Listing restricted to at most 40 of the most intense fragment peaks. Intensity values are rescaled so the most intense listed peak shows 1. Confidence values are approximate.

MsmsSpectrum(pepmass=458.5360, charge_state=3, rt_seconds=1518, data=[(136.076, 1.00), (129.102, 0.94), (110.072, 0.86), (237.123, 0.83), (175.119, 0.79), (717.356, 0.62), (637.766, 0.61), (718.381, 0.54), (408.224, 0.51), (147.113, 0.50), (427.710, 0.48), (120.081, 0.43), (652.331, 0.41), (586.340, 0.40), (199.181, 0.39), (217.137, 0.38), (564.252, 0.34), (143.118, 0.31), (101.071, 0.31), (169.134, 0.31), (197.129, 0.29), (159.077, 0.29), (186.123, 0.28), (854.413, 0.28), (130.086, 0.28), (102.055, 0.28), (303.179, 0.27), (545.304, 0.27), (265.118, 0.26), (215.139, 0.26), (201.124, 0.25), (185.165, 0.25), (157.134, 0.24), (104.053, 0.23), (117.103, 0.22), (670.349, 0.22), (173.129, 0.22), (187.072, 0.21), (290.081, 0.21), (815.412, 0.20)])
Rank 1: VC(+57.02)EMHGDLEQR
Certainty: high
Mods: carbamidomethylation on C2
Chemical formula: C54H88N18O20S2
Monoisotopic mass: 1372.5864 Da
Precursor error: -0.1 ppm
Bonds covered: 6 of 10
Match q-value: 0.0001
Source protein: RNA helicase (GL50803_0034684, A0A644F7Y6)
Position in protein: 480-490
Organism: Giardia intestinalis
Precursor neutral mass: 1372.586 Da
Stretches of unproven order: C2-M4, G6-D7, L8-E9
Fragment assignments:
- 101.07: immonium Q
- 102.06: immonium E
- 104.05: immonium M
- 110.07: immonium H
- 175.12: y1
- 303.18: y2
- 427.71: y7(2+)
- 545.30: y4
- 637.77: y10(2+)
- 717.36: y6
- 854.41: y7

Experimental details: Source species: Giardia lamblia ATCC 50803. Sample conditions: material: trophozoite cells; medium: TYI-S-33; strain: WB-C6; genotype: parental, metronidazole sensitive. enzyme=trypsin. Acquisition details: instrument Q Exactive Plus, fragmentation HCD.